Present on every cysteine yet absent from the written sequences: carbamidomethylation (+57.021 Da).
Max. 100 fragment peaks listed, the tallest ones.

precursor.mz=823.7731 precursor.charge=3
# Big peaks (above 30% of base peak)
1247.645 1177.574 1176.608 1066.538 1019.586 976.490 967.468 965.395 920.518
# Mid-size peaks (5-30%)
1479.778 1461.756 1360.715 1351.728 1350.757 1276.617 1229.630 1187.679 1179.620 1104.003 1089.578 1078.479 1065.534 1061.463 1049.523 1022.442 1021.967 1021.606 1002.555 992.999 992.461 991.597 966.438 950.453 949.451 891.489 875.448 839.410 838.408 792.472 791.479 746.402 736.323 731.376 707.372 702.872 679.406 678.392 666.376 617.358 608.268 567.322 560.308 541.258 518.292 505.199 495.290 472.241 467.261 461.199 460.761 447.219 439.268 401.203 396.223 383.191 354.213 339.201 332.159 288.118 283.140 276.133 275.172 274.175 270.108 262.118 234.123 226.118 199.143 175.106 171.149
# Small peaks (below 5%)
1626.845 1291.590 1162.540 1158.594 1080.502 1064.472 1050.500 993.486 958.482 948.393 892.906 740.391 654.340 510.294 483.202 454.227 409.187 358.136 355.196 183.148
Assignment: KGPAPLNLEVPAYEFQNDIVVVG (confidence 99%)
Modified residues: none | Formula: C114H177N27O34 | Mass error: +0.9 ppm | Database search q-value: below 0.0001 | Protein match: Cytochrome b-c1 complex subunit Rieske, mitochondrial (100114128, A0A7M6UG90) | Location: 253-275 | Observed mass: 2468.297 Da | Stretches of unproven order: K1-A4, P5-N7, P11-A12, Q16-V20, V22-G23
Identified fragments: 175.106 y2, 274.175 y3, 354.213 b4, 678.392 b7, 791.479 b8, 920.518 b9, 460.761 b9++, 1019.586 b10, 510.294 b10++, 1187.679 b12, 1350.757 b13, 1479.778 b14, 740.391 b14++, 1626.845 b15, 1002.555 b10-NH3, 1461.756 b14-H2O, 731.376 b14-H2O++, 1089.578 b20-H2O++, 991.597 a10, 226.118 internal-GPA, 332.159 internal-PAY, 358.136 internal-QND, 396.223 internal-APLN, 461.199 internal-PAYE, 505.199 internal-FQND, 608.268 internal-PAYEF, 666.376 internal-PLNLEV, 736.323 internal-PAYEFQ
Probable second peptide in the scan: LAGPQLVQMFIGDGAK [z=2] - 275.172 y3, 339.201 b4, 447.219 y5, 467.261 b5, 707.372 y7, 838.408 y8, 1065.534 y10

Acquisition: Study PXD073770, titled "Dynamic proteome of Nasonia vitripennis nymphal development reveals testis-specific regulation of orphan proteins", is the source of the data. The origin of the sample is Nasonia vitripennis. The sample was digested using trypsin. Data were collected on Q Exactive HF.